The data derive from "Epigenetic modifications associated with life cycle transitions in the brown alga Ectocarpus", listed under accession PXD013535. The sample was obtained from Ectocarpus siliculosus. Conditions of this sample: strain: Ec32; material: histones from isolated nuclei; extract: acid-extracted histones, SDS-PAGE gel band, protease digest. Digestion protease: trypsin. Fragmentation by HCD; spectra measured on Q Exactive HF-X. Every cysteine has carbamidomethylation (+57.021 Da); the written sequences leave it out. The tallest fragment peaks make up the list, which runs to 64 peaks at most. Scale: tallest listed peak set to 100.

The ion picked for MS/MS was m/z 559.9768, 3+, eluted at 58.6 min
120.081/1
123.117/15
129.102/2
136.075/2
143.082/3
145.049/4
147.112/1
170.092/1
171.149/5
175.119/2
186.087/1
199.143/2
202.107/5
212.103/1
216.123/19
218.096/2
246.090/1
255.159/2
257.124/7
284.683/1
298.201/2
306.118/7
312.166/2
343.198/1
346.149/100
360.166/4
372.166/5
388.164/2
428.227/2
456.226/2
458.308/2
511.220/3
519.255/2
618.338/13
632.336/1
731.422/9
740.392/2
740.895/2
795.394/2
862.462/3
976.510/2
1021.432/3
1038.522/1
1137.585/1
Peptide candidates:
#1 VVASAIVDKYIGESAR: 90%
Modified residues: none; Mass error: -0.7 ppm; Explained intensity: 9%; Bond coverage: 7 of 15; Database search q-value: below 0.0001; From protein: AAA+ ATPase domain-containing protein (Esi_0098_0041, D7G9F8); Position in protein: 203-218; Order taken from the database: A3-I6, D8-K9, G12-A15
Assigned peaks:
175.119  y1
519.255  y5
632.336  y6
795.394  y7
1038.522  y9
1137.585  y10
740.392  y14(2+)
199.143  b2
171.149  a2
136.075  immonium Y
740.895  y14(2+)+i
Likely interfering peptide: AANMICAVLR (2+, m/z 559.79): b2 143.082, b3 257.124, b4 388.164, y4 458.308, y5 618.338, y6 731.422, y7 862.462, y8 976.510